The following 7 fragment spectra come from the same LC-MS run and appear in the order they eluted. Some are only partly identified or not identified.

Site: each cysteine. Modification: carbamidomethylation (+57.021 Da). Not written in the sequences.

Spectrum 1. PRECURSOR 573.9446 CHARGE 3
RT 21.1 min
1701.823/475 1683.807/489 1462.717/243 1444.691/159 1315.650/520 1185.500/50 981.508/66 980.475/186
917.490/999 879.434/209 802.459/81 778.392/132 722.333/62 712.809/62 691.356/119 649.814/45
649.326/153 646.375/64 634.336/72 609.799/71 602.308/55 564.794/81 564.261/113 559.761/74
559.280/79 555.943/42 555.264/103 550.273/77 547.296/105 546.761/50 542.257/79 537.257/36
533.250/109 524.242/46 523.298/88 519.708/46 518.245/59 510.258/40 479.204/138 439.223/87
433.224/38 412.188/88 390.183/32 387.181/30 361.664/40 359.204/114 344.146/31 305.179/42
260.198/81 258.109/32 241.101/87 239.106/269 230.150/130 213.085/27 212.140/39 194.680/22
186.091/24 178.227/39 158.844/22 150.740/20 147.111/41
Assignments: y_1 at 147.111, y_2 at 260.198, y_6 at 634.336, y_7 at 691.356, y_8 at 778.392, y_9 at 879.434, y_10 at 980.475, y_11++ at 559.280, y_12++ at 609.799, y_13 at 1315.650, y_13+++ at 439.223, y_14 at 1462.717, b_2 at 258.109, y_11-H2O++ at 550.273, y_13-H2O++ at 649.326, y_13-NH3++ at 649.814, y_14-H2O at 1444.691, b_6-H2O at 722.333, b_6-H2O++ at 361.664, b_7-H2O++ at 412.188
What it could be:
* QEFPTHTTSGSGTELK [99%]
Measured neutral mass: 1718.812 Da

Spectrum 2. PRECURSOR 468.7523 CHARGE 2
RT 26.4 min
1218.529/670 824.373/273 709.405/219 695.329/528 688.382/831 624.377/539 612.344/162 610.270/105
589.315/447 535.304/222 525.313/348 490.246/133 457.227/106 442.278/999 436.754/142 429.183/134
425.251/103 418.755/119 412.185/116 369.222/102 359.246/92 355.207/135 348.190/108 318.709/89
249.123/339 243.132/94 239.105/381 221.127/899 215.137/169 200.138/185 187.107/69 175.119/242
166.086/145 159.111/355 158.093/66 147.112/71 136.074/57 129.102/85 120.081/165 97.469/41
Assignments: y_1 at 175.119, y_4 at 442.278, y_5 at 589.315, y_6 at 688.382, b_2 at 249.123, b_3 at 348.190, y_1-NH3 at 158.093, y_4-NH3 at 425.251, y_5-CH4SO at 525.313, a_2 at 221.127, parent-CH4SO++ at 436.754, immonium F at 120.081
What it could be:
* TFVM(+15.99)PAVR [98%]
Organism: Drosophila melanogaster; Measured neutral mass: 935.490 Da

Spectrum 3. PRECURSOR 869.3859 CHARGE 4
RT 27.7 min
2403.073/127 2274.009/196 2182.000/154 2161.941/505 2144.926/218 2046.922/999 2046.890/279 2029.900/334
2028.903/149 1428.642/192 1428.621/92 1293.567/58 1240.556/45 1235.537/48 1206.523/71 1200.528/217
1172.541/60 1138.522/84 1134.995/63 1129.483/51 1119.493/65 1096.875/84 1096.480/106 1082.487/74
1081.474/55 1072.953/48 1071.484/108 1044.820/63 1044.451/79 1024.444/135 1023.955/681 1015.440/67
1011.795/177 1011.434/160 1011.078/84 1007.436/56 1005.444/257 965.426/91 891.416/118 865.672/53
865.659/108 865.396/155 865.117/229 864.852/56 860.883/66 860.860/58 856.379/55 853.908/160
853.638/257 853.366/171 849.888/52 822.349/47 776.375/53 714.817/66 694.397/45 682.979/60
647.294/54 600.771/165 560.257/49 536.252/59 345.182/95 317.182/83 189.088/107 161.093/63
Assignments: y_6 at 776.375, y_7 at 891.416, y_8 at 1005.444, y_9 at 1119.493, y_9++ at 560.257, y_10 at 1206.523, y_11 at 1293.567, y_11++ at 647.294, y_17 at 2046.890, y_17++ at 1023.955, y_17+++ at 682.979, y_18 at 2161.941, y_18++ at 1081.474, y_24+++ at 965.426, b_2 at 189.088, b_4 at 345.182, b_7 at 694.397, b_10 at 1071.484, b_10++ at 536.252, b_11 at 1200.528, b_11++ at 600.771, b_13 at 1428.621, b_13++ at 714.817, b_19 at 2182.000, b_20++ at 1134.995, b_22++ at 1235.537, b_27+++ at 1024.444, y_17-H2O at 2028.903, y_17-NH3 at 2029.900, y_17-NH3++ at 1015.440, y_18-NH3 at 2144.926, y_18-NH3++ at 1072.953, y_19-NH3++ at 1129.483, b_19-H2O++ at 1082.487, a_2 at 161.093, a_4 at 317.182, a_11 at 1172.541, parent-NH3++++ at 865.117
What it could be:
* STGVVHIDM(+15.99)DELDPERQNESSNNDNEEKEK [99%]
Measured neutral mass: 3473.514 Da

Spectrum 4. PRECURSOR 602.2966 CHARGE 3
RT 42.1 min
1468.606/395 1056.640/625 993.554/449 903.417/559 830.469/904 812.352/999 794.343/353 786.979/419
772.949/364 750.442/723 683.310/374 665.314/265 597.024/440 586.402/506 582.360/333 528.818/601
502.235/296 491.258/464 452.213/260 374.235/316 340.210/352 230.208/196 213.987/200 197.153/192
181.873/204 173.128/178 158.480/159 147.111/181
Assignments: y_1 at 147.111, y_3 at 374.235, y_5 at 586.402, y_7 at 830.469, b_6 at 683.310, b_7 at 812.352, b_5-H2O at 502.235, b_6-H2O at 665.314, b_7-H2O at 794.343
What it could be:
* HPPSTYEYDELVLNK [90%]
Measured neutral mass: 1803.868 Da

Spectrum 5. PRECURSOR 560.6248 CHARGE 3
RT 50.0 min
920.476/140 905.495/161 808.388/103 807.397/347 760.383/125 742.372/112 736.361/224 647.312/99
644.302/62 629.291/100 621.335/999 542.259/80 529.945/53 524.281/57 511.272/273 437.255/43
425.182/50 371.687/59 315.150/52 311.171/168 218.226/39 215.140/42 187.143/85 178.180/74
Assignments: y_3 at 437.255, y_4 at 524.281, y_5 at 621.335, y_5++ at 311.171, y_6 at 736.361, y_7 at 807.397, y_8 at 920.476, b_9 at 760.383, b_7-H2O at 542.259, b_8-H2O at 629.291, b_9-H2O at 742.372
What it could be:
* TGSSGAVSLLADPSYVR [90%]
Organism: Drosophila melanogaster; Measured neutral mass: 1678.853 Da

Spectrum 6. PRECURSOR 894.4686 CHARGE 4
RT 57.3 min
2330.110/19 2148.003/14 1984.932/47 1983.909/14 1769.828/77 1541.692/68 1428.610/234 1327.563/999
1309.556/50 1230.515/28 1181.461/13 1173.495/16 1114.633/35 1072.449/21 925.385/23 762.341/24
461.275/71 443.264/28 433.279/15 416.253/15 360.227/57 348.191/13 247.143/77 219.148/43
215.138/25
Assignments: y_11 at 1114.633, b_18 at 1984.932, b_19 at 2148.003, b_21-H2O at 2330.110
What it could be:
* QLIQSGHLQVHAEEDGNQYVTIPLSSTAANLIK [60%]
Measured neutral mass: 3573.845 Da

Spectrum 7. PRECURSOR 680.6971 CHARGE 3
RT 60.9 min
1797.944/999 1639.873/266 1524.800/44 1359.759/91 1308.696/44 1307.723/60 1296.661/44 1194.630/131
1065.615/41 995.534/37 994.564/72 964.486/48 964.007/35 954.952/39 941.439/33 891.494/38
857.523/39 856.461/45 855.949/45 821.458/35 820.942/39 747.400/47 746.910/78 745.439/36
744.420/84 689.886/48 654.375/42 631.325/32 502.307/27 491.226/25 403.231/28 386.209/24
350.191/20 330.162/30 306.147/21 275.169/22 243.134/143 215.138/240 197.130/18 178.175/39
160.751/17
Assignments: y_2 at 275.169, y_3 at 403.231, y_4 at 502.307, y_6 at 744.420, y_7 at 857.523, y_8 at 994.564, y_9 at 1065.615, y_10 at 1194.630, y_11 at 1307.723, y_11++ at 654.375, y_12++ at 689.886, y_13++ at 746.910, y_14 at 1639.873, y_15++ at 855.949, y_16 at 1797.944, y_17++ at 964.007, b_2 at 243.134, b_3 at 330.162, b_12 at 1296.661, y_3-NH3 at 386.209, a_2 at 215.138, internal SAF at 306.147
What it could be:
* LESAFNALEAHIIEVQQK [99%]
Organism: Drosophila melanogaster; Measured neutral mass: 2039.069 Da

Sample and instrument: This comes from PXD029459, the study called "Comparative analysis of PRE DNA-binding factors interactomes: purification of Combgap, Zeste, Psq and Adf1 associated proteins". The biological material was derived from Drosophila melanogaster. Sample conditions: strain: S2 cells; material: nuclear extract; extract: immunoprecipitation eluate. Digestion protease: trypsin. Instrument = Orbitrap Fusion Lumos.